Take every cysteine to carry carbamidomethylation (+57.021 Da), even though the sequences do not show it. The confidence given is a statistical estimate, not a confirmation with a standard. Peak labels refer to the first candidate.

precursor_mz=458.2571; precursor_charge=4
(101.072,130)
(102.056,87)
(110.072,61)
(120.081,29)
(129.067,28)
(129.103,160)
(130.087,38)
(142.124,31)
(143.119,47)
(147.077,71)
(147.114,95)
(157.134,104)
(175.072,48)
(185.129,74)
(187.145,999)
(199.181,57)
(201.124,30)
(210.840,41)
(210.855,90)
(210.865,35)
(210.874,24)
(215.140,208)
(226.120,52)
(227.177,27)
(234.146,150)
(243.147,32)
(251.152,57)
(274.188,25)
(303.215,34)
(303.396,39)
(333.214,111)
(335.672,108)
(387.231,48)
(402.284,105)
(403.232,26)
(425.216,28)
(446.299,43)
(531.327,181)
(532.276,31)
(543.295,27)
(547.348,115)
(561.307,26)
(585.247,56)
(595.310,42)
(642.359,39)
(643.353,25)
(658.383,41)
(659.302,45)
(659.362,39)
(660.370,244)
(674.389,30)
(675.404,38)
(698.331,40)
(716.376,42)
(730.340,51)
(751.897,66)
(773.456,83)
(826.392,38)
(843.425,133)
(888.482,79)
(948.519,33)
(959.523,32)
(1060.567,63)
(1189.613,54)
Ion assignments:
147.114 → y(1) +K
303.215 → y(2) +R
402.284 → y(3) +V
531.327 → y(4) +E
660.370 → y(5) +E
773.456 → y(6) +L
387.231 → y(6)^2
888.482 → y(7) +D
959.523 → y(8) +A
1060.567 → y(9) +T
1189.613 → y(10) +E
595.310 → y(10)^2
659.362 → y(11)^2 +K
716.376 → y(12)^2 +N
751.897 → y(13)^2 +A
215.140 → b(2) +TL
129.103 → y(1)-18
130.087 → y(1)-17
642.359 → y(5)-18
187.145 → a(2)
157.134 → int. LA-28
185.129 → int. LA
199.181 → int. LL-28
227.177 → int. LL
243.147 → int. NK
102.056 → E immonium
Proposed peptide: TLLANKETADLEEVRK
Estimated probability: 99%
Modifications: none; Intensity explained: 60%; Source protein: Heat shock 70 kDa protein cognate 5 (Hsc70-5, P29845); Protein's organism: Drosophila melanogaster; Observed mass: 1828.999 Da

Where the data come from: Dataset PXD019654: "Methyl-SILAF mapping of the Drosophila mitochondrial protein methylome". Biological source: Drosophila melanogaster. The enzyme used for digestion was trypsin. Spectra were acquired by HCD fragmentation.